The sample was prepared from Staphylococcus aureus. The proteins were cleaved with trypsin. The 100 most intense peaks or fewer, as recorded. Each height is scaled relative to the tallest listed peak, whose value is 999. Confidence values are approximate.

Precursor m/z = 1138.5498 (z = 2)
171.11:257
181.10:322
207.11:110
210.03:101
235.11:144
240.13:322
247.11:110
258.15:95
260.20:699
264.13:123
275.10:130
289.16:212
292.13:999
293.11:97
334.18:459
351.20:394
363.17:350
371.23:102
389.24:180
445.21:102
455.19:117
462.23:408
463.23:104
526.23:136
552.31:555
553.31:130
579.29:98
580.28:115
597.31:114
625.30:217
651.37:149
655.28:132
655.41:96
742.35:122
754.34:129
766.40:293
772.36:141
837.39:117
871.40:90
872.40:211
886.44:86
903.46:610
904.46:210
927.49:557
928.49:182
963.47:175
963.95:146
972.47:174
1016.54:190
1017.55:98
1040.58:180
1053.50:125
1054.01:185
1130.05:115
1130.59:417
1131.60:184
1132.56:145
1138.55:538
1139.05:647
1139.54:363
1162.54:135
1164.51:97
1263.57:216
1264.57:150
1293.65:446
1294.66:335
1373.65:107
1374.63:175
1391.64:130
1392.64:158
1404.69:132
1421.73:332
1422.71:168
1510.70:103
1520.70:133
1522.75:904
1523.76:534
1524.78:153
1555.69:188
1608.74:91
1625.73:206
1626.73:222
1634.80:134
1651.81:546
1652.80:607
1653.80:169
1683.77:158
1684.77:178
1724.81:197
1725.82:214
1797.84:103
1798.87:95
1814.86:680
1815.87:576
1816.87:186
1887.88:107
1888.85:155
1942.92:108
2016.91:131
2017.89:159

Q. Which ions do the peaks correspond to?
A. y2 = 260.20, y3 = 389.24, y4 = 552.31, y5 = 651.37, y6 = 766.40, y7 = 903.46, y8 = 1016.54, y9 = 1130.59, y10 = 1293.65, y11 = 1421.73, y12 = 1522.75, y13 = 1651.81, y14 = 1814.86, y15 = 1942.92, y16^2 = 1053.50, b2 = 171.11, b3 = 334.18, b4 = 462.23, b5 = 625.30, b6 = 754.34, b11 = 1373.65, b12 = 1510.70, b13 = 1625.73, b14 = 1724.81, b15 = 1887.88, b16 = 2016.91, y3-H2O = 371.23, y7-NH3 = 886.44, y11-NH3 = 1404.69, y14-NH3 = 1797.84, b4-NH3 = 445.21, b7-H2O = 837.39, a5 = 597.31, prec-NH3^2 = 1130.05, prec^2 = 1138.55, int AY-CO = 207.11, int AY = 235.11, int EK-H2O = 240.13, int EK = 258.15, int YQ-CO = 264.13, int YQ = 292.13, int AYQ = 363.17, int YQY = 455.19, int AYQY = 526.23, y4 M+1 = 553.31, y7 M+1 = 904.46, y8 M+1 = 1017.55, y9 M+1 = 1131.60, prec^2 M+1 = 1139.05, prec^2 M+2 = 1139.54, y10 M+1 = 1294.66, y12 M+1 = 1523.76, b13 M+1 = 1626.73, y13 M+1 = 1652.80, y13 M+2 = 1653.80, b14 M+1 = 1725.82, y14 M+1 = 1815.87, y14 M+2 = 1816.87

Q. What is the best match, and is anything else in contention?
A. VAYQYETQYNLHDVYEKL (confident, 99%)